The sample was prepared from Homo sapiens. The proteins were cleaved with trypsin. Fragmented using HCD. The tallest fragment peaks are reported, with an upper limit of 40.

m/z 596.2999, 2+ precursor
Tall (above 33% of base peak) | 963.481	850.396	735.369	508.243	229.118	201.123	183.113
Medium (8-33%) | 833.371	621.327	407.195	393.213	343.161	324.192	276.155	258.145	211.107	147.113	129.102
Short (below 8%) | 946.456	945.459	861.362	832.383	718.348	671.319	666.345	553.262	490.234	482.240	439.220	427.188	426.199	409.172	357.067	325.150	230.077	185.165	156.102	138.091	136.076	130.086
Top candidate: Q[+0.9840]VLDNLTMEK, probability 99%
Mods: deamidation on Q1
Taxon: Homo sapiens
Observed mass: 1190.585 Da
Stretches of unproven order: Q1-V2
Marked peaks:
y1: 147.113
y2: 276.155
y3: 407.195
y4: 508.243
y5: 621.327
y6: 735.369
y7: 850.396
y8: 963.481
y8^2: 482.240
b2: 229.118
y1-18: 129.102
y1-17: 130.086
y2-18: 258.145
y4-18: 490.234
y6-17: 718.348
y7-18: 832.383
y7-17: 833.371
y8-17: 946.456
b2-18: 211.107
b3-18: 324.192
b4-18: 439.220
b5-18: 553.262
b6-18: 666.345
a2: 201.123
int DN: 230.077
int LDN: 343.161